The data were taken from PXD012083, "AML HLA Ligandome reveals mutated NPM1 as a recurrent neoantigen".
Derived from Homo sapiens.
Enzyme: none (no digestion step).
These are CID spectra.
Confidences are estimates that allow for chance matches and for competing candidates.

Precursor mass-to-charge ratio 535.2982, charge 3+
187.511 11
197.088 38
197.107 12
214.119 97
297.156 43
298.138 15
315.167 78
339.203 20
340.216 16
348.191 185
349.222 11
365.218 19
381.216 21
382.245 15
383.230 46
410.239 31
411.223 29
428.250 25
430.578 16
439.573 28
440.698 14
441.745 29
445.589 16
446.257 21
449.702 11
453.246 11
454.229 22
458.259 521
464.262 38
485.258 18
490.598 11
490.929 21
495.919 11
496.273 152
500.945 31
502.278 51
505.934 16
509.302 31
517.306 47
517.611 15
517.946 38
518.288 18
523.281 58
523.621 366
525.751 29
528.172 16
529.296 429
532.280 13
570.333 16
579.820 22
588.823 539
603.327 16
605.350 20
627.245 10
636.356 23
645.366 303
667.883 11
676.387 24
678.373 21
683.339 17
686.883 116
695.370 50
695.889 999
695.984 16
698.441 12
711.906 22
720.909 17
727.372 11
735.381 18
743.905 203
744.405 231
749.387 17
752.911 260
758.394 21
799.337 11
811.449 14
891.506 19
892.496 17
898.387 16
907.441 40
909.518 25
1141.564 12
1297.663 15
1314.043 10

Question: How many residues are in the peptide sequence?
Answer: The peptide is 14 residues long.

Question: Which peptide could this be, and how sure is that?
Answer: VNTLIRPDGEKKAY
Match probability: 99%

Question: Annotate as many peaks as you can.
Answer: b2 = 214.119; b3-H2O = 297.156; b3-NH3 = 298.138; b3 = 315.167; b6-H2O^2 = 340.216; y6^2 = 348.191; b6^2 = 349.222; y3 = 381.216; b4-H2O = 410.239; b4-NH3 = 411.223; b4 = 428.250; y11^3 = 430.578; b8-H2O^2 = 446.257; y8^2 = 454.229; y12^3 = 464.262; y13^3 = 502.278; y4 = 509.302; y9-H2O^2 = 523.281; precursor-H2O^3 = 529.296; y9^2 = 532.280; y10-H2O^2 = 579.820; y10^2 = 588.823; y11-H2O^2 = 636.356; y11^2 = 645.366; b12-NH3^2 = 667.883; b12^2 = 676.387; y12-H2O^2 = 686.883; y6 = 695.370; y12^2 = 695.889; b13^2 = 711.906; y13-H2O^2 = 743.905; y13-NH3^2 = 744.405; y13^2 = 752.911; b8-H2O = 891.506; b8-NH3 = 892.496; b8 = 909.518